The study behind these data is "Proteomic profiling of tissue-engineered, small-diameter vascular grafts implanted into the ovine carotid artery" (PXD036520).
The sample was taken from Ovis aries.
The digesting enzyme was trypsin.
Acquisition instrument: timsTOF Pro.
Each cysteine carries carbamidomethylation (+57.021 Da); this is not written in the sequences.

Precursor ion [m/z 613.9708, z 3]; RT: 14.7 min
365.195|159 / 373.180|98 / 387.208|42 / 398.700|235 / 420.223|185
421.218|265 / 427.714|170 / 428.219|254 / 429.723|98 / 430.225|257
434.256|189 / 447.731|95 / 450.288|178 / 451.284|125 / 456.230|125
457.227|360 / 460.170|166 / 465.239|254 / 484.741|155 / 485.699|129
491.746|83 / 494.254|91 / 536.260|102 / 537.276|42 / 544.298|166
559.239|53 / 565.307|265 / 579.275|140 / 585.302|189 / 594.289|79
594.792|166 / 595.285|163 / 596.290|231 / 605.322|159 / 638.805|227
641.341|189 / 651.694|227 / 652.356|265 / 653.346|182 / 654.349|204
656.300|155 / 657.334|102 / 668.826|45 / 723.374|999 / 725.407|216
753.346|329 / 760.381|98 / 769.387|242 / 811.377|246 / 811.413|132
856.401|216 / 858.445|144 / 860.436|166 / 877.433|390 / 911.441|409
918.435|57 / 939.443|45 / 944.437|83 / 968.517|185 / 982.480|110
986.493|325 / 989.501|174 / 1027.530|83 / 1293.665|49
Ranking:
1) SLERPTSSAGMASDFRK | 90%
Modified residues: none
Theoretical neutral mass: 1838.8945 Da
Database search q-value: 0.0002
Precursor neutral mass: 1838.891 Da
Annotation:
y7++	427.714
b8++	429.723
y3	450.288
y8++	456.230
b9++	465.239
b10-H2O++	484.741
y9++	491.746
y4	565.307
b12++	594.792
y13-H2O++	668.826
y6	723.374
y15-H2O++	811.377
b8	858.445
y8	911.441
y9	982.480
b10	986.493